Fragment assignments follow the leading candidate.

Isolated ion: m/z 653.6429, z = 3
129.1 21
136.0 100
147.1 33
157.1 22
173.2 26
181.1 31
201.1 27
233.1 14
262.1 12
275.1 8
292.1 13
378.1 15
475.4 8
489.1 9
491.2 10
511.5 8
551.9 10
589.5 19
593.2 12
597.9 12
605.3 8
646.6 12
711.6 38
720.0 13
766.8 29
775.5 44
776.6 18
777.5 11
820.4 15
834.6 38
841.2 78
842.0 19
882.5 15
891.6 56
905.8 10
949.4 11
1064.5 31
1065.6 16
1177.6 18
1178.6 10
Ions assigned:
136.0	Y immonium
834.6	y(14)++
147.1	y(1)
1064.5	y(9)
173.2	y(3)++
129.1	y(1)-H2O
589.5	y(10)++
1177.6	y(10)
1065.6	y(9) isotope
820.4	y(7)
292.1	b(2)
949.4	y(8)
1178.6	y(10) isotope
275.1	b(2)-NH3
475.4	y(8)++
Suggested sequence: YQDDFLLDESECRVVK
Assignment confidence: 0.99
Calculated mass: 1957.9091 Da; Intensity explained: 41%; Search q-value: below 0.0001; Protein match: Serine/threonine-protein kinase DCLK1 (Dclk1, Q9JLM8); Position in protein: 265-280; Organism: Mus musculus; Precursor neutral mass: 1957.907 Da; Stretches of unproven order: Y1-Q2, D3-L6, S10-R13

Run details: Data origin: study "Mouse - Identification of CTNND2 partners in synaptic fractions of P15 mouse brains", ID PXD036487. The origin of the sample is Mus musculus. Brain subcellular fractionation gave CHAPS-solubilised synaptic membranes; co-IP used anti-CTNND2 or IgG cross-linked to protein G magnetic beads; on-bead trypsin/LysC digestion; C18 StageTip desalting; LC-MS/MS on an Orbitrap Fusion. Experimental condition: strain: Swiss; material: brain synaptic membrane fraction; time: postnatal day 15. Digestion was done with trypsin. Spectra were acquired by HCD fragmentation; the instrument was Orbitrap Fusion. Fragment tolerance: 0.5 m/z.